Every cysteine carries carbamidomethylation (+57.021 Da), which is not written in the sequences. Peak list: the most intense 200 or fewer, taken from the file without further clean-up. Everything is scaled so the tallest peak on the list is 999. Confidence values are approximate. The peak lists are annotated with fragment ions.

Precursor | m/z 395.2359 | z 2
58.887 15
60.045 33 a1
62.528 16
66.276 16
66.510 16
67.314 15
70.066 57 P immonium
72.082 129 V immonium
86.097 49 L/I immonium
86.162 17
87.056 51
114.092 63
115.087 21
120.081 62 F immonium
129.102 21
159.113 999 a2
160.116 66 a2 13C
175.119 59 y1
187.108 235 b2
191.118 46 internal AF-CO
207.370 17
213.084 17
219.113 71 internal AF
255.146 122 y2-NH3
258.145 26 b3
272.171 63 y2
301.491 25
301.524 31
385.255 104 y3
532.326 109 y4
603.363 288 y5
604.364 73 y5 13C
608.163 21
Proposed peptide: SVAFLPR, very strong
Modifications: none
Chemical formula: C37H60N10O9
Matched intensity: 88%
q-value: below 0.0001
Precursor neutral mass: 788.457 Da
Residues the ladder does not order: S1-V2

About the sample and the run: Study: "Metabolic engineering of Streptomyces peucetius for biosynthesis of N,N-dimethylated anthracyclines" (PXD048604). Organism of origin: Streptomyces peucetius subsp. caesius. The proteins had been digested by trypsin. Run on Q Exactive HF, fragmented with HCD.